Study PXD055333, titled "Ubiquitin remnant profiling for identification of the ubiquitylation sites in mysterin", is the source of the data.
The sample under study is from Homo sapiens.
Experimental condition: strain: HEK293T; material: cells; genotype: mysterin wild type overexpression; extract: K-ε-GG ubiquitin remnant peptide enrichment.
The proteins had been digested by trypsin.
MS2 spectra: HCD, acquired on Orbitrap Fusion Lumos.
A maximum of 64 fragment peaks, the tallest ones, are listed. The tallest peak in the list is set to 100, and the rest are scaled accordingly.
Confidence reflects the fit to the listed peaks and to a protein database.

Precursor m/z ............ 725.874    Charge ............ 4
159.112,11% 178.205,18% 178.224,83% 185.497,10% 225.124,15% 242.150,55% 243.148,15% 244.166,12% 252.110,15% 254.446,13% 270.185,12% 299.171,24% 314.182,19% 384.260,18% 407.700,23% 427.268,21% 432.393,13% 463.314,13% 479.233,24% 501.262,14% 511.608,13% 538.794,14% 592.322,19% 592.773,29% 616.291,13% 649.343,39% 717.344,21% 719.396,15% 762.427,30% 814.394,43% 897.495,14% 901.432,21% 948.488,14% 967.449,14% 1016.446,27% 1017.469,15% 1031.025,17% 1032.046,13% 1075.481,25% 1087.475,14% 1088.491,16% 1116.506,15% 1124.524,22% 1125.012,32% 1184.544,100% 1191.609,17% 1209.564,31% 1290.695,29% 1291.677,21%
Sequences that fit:
1) HNINIGITNVDVK(+114.04)AIPADSPTDQEPK 0.99
Mods: a diglycine remnant of ubiquitin on K13; Theoretical neutral mass: 2899.4676 Da; Matched intensity: 50%; Protein match: Choline/ethanolamine transporter FLVCR1 (FLVCR1, Q9Y5Y0); Location: 518-543; Organism: Homo sapiens; Measured neutral mass: 2899.467 Da; Residues whose order the peaks leave open: H1-N2, I3-N4, T8-V10, A14-I15, Q23-E24, P25-K26
Explained peaks: y_2 244.166 | y_4 501.262 | y_5 616.291 | y_6 717.344 | y_7 814.394 | y_7 2+ 407.700 | y_8 901.432 | y_9 1016.446 | y_10 1087.475 | y_11 1184.544 | y_11 2+ 592.773 | b_2 252.110 | b_4 479.233 | b_5 592.322 | b_6 649.343 | b_7 762.427 | b_10 2+ 538.794 | b_11 1191.609 | b_12 1290.695 | b_13 3+ 511.608 | internal K(+114.04)A 314.182 | internal K(+114.04)AI 427.268